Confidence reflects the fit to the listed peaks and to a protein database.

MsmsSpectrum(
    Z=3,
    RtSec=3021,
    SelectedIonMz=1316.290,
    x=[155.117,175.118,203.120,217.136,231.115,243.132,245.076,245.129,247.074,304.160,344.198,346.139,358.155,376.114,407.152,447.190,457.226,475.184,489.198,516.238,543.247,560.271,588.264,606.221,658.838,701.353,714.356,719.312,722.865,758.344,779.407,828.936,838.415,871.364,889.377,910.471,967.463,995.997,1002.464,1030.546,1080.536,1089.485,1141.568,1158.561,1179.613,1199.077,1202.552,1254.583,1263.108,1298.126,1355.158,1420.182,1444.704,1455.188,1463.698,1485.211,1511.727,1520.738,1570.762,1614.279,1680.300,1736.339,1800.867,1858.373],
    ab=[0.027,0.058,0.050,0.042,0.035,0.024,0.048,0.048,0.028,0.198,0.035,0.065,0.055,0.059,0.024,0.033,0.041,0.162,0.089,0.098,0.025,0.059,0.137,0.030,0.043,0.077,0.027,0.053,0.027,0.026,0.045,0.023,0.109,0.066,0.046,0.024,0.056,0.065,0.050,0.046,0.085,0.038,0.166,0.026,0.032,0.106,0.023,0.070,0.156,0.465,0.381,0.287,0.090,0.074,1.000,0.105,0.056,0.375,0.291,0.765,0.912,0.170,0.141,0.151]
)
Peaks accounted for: y1 +R = 175.118 | y2 +E = 304.160 | y4 +PD = 516.238 | y6 +GK = 701.353 | y7 +H = 838.415 | y8 +E = 967.463 | y9 +L = 1080.536 | y10 +V = 1179.613 | y11^2 +H = 658.838 | y12 +Q = 1444.704 | y12^2 = 722.865 | y13^2 +I = 779.407 | y14^2 +V = 828.936 | y15^2 +Y = 910.471 | y17^2 +GN = 995.997 | y19^2 +QY = 1141.568 | y20^2 +D = 1199.077 | y21^2 +Q = 1263.108 | y23^2 +LA = 1355.158 | y26^2 +ISM = 1520.738 | y29^2 +MST = 1680.300 | b2 +VM = 231.115 | b3 +D = 346.139 | b4 +E = 475.184 | b5 +I = 588.264 | b6 +M = 719.312 | y12-NH3^2 = 714.356 | y21-NH3^2 = 1254.583 | y25-H2O^2 = 1455.188 | y26-H2O^2 = 1511.727 | b8-H2O = 889.377 | b9-H2O = 1002.464 | b10-H2O = 1089.485 | a2 = 203.120 | a4 = 447.190 | a5 = 560.271 | int. IM-CO = 217.136 | int. EI = 243.132 | int. DE = 245.076 | int. IM = 245.129 | int. MD = 247.074 | int. MDE = 376.114 | int. DQY = 407.152 | int. MDEI = 489.198
Proposed peptide: VMDEIMSTISMLAQDQYGNYVIQHVLEHGKPDER
Probability correct: 0.90
Next best: -
Molecular formula: C170H268N46O56S3
Theoretical neutral mass: 3945.8699 Da
Residues whose order the peaks leave open: V1-M2, S7-T8, I9-M11, L12-A13, Q16-Y17, G18-N19, G29-K30, P31-D32

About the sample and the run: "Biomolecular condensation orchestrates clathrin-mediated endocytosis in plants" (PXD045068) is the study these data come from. The biological material was derived from Arabidopsis thaliana. The sample: strain: PSB-D; material: cell suspension culture. Protein digestion was performed with trypsin. Instrument: Q Exactive.